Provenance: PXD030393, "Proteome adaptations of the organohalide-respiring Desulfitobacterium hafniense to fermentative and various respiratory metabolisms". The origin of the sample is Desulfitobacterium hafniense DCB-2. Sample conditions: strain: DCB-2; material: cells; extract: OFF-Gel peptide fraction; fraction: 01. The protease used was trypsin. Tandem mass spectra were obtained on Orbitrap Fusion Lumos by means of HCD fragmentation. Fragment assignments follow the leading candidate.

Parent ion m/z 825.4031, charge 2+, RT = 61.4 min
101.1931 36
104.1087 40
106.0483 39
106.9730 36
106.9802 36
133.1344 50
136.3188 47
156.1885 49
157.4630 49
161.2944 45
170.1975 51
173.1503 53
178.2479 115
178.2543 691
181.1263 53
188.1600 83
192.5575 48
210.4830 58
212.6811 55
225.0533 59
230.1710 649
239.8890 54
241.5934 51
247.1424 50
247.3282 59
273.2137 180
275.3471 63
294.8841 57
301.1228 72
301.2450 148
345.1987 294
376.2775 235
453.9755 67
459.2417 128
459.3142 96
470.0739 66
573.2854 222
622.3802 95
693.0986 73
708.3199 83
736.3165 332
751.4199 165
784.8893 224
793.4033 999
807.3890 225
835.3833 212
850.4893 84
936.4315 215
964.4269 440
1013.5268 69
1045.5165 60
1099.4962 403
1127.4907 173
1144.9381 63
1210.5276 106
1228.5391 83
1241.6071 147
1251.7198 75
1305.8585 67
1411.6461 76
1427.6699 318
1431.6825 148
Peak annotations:
m/z 376.2775: y1 +K[TMT6plex]
m/z 345.1987: b1 +[TMT6plex]-D
m/z 459.2417: b2 +N
m/z 573.2854: b3 +N
m/z 736.3165: b4 +M[Dioxidation]
m/z 835.3833: b5 +V
m/z 964.4269: b6 +E
m/z 1127.4907: b7 +Y
m/z 459.3142: y2-CH4SO
m/z 622.3802: y3-CH4SO
m/z 751.4199: y4-CH4SO
m/z 850.4893: y5-CH4SO
m/z 1013.5268: y6-CH4SO
m/z 1241.6071: y8-CH4SO
m/z 1210.5276: b8-CH4SO
m/z 708.3199: a4
m/z 807.3890: a5
m/z 936.4315: a6
m/z 1099.4962: a7
m/z 793.4033: prec-CH4SO++
m/z 230.1710: cleaved tag
Best candidate: [TMT6plex]-DNNM[Dioxidation]VEYM[Oxidation]K[TMT6plex] [90%]
PTMs: a TMT 6/10/11-plex tag on the N-terminus, dioxidation on M4, oxidation on M8 and a TMT 6/10/11-plex tag on K9; Calculated monoisotopic mass: 1648.7842 Da; Precursor mass error: +4.5 ppm; Explained intensity: 59%; Bond coverage: 8 of 8; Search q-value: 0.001; From protein: IMP dehydrogenase (Dhaf_3214, B8G1I1); Protein positions: 495-503; Observed mass: 1648.792 Da